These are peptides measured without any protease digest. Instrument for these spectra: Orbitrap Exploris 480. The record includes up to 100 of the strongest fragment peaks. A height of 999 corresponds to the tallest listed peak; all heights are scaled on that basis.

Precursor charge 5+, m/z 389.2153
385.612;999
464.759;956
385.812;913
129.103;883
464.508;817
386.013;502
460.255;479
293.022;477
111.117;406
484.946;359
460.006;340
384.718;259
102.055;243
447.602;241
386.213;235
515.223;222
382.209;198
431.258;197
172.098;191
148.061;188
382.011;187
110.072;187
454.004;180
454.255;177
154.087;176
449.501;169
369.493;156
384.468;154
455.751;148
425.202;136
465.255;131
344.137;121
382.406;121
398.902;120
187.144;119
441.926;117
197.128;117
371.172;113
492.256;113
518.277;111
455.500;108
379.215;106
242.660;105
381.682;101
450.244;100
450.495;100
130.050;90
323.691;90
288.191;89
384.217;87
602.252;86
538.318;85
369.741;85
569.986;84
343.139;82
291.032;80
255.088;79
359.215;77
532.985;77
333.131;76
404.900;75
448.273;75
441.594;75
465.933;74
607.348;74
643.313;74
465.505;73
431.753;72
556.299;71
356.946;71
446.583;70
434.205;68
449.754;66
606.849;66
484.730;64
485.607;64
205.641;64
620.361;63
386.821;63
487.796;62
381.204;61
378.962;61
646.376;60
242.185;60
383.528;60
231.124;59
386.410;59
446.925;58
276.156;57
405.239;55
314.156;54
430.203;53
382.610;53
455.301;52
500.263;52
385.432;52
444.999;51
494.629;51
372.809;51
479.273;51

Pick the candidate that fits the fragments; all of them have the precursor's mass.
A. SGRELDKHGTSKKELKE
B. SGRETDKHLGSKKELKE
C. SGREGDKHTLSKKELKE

Answer: C

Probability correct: 0.99
Explained peaks: 385.612 [p-H2O^5], 385.812 [p-NH3^5], 386.013 [p-NH3^5 isotope], 102.055 [E immonium], 447.602 [y11+++], 386.213 [p-NH3^5 2nd isotope], 431.258 [y7++], 148.061 [y1], 110.072 [H immonium], 425.202 [b8-H2O++], 518.277 [y4], 130.050 [y1-H2O], 323.691 [y5++], 602.252 [b6], 538.318 [y9++], 359.215 [y9+++], 404.900 [y10+++], 607.348 [y10++ isotope], 556.299 [b15+++], 434.205 [b8++], 606.849 [y10++], 484.730 [b9++], 487.796 [y8++], 646.376 [y5], 386.410 [p-NH3^5 3rd isotope], 276.156 [y2], 430.203 [b4], 500.263 [y4-H2O]